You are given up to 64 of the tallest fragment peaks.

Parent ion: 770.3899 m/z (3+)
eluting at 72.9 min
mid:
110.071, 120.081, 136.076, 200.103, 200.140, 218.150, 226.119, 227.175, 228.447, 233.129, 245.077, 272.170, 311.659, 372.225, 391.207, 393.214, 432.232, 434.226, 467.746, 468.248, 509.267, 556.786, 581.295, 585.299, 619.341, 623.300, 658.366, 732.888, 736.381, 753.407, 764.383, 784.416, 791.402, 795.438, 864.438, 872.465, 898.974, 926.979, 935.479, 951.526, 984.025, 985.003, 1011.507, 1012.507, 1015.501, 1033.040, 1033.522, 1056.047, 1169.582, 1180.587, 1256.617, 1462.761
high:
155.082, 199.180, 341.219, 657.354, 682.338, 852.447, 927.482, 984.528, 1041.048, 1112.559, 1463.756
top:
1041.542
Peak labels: 218.150 (y2), 434.226 (y4), 581.295 (y5), 682.338 (y6), 852.447 (y8), 1112.559 (y10), 556.786 (y10++), 1169.582 (y11), 585.299 (y11++), 1256.617 (y12), 200.103 (b2), 753.407 (b7), 200.140 (y2-H2O), 623.300 (b6-NH3), 311.659 (b6-H2O++), 736.381 (b7-NH3), 864.438 (b8-NH3), 432.232 (b8-H2O++), 935.479 (b9-NH3), 467.746 (b9-H2O++), 1180.587 (b12-NH3), 764.383 (p-H2O+++), 110.071 (imm H), 120.081 (imm F), 136.076 (imm Y), 468.248 (b9-H2O++ isotope)
Top hit: QAGVFHIQATSGPYGLTFSEAK (99%)
Modified residues: none
Molecular formula: C105H157N27O32
Precursor mass error: -0.4 ppm
Intensity explained: 37%
Cleavages seen: 10 of 21
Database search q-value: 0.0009
Organism: Rattus norvegicus
Measured neutral mass: 2308.148 Da

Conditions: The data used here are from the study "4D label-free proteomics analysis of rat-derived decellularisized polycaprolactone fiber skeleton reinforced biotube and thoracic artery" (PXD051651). In terms of species, the sample is from Rattus norvegicus. Decellularized scaffolds trypsin-digested; peptides separated on EASY-nLC 1000 nano-UHPLC, NSI ionization, analysed label-free (4D) on Orbitrap Exploris 480. The proteins underwent trypsin digestion. MS/MS fragmentation: HCD.